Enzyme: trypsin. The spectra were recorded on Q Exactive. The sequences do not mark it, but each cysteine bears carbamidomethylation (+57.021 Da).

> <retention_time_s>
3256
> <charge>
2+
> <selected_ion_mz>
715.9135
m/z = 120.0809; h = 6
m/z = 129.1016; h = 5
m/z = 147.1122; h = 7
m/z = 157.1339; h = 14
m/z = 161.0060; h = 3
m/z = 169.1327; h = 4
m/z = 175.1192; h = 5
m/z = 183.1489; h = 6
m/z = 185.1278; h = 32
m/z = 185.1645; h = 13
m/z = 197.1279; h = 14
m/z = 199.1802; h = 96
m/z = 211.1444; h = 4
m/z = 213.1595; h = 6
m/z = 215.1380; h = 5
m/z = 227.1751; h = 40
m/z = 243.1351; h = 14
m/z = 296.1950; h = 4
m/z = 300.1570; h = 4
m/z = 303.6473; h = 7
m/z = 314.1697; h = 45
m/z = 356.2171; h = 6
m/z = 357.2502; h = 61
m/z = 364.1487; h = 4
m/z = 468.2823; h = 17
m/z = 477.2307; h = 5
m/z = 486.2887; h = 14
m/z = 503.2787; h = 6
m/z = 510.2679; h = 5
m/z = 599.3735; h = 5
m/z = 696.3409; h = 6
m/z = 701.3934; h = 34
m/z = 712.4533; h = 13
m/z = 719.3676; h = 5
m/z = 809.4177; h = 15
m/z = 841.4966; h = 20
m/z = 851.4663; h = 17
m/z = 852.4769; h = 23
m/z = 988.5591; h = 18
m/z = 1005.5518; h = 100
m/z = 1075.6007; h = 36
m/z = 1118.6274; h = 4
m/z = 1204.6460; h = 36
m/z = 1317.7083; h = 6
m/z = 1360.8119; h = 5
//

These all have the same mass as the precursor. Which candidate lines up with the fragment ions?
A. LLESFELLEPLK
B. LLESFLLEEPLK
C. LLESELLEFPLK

A: LLESFELLEPLK.

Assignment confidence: 99%
Peaks accounted for:
- 120.0809: F immonium
- 129.1016: y1-H2O
- 147.1122: y1
- 183.1489: int PL-CO
- 199.1802: a2
- 211.1444: int PL
- 215.1380: int LE-CO
- 227.1751: b2
- 243.1351: int LE
- 356.2171: b3
- 357.2502: y3
- 364.1487: int ESF
- 468.2823: y4-H2O
- 477.2307: int LESF
- 486.2887: y4
- 599.3735: y5
- 712.4533: y6
- 719.3676: b6
- 841.4966: y7
- 988.5591: y8
- 1075.6007: y9
- 1204.6460: y10
- 1317.7083: y11
Looks chimeric with: LAELPVLWAYTR (2+, m/z 716.40): y1 175.1192, b2 185.1278, b3 314.1697, y4 510.2679, y5 696.3409, y8 1005.5518, y9 1118.6274